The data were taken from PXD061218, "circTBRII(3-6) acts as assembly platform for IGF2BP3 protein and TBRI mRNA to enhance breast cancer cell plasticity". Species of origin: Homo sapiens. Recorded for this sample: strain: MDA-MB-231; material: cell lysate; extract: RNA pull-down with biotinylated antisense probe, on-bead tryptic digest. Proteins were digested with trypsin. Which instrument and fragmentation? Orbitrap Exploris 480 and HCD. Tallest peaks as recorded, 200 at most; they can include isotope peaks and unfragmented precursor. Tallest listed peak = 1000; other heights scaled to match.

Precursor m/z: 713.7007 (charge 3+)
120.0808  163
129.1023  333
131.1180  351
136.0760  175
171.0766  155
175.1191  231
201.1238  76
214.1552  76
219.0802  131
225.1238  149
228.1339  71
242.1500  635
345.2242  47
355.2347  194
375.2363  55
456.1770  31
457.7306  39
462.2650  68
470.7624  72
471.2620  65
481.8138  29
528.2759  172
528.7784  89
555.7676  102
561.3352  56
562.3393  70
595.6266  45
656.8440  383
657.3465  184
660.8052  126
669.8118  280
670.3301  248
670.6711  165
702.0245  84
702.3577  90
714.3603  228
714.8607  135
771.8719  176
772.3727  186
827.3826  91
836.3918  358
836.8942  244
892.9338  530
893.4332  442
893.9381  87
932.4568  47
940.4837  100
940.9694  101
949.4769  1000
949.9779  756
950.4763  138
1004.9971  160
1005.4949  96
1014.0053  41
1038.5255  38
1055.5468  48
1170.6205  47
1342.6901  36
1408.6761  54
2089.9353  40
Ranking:
  LQLLEDDKEN(+0.98)RYWIFR, probability 98%
Modified residues: deamidation on N10
Chemical formula: C98H147N25O29
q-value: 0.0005
From protein: Poly [ADP-ribose] polymerase 1 (PARP1, P09874)
Location: 572-587
Measured neutral mass: 2138.080 Da
Stretches of unproven order: L1-Q2, K8-E9, R11-F15
Ion assignments:
* 120.0808 = imm(F)
* 136.0760 = imm(Y)
* 175.1191 = y1
* 214.1552 = a2
* 225.1238 = b2-NH3
* 242.1500 = b2
* 355.2347 = b3
* 470.7624 = y6 2+
* 471.2620 = y6 2+ isotope
* 528.2759 = y7 2+
* 528.7784 = y7 2+ isotope
* 595.6266 = y13 3+
* 656.8440 = y9 2+
* 657.3465 = y9 2+ isotope
* 771.8719 = y11 2+
* 772.3727 = y11 2+ isotope
* 827.3826 = y12-H2O 2+
* 836.3918 = y12 2+
* 836.8942 = y12 2+ isotope
* 892.9338 = y13 2+
* 893.4332 = y13 2+ isotope
* 893.9381 = y13 2+ 2nd isotope
* 940.9694 = y14-NH3 2+
* 949.4769 = y14 2+
* 949.9779 = y14 2+ isotope
* 950.4763 = y14 2+ 2nd isotope
* 1004.9971 = y15-NH3 2+
* 1005.4949 = y15-NH3 2+ isotope
* 1038.5255 = y7-NH3
* 1055.5468 = y7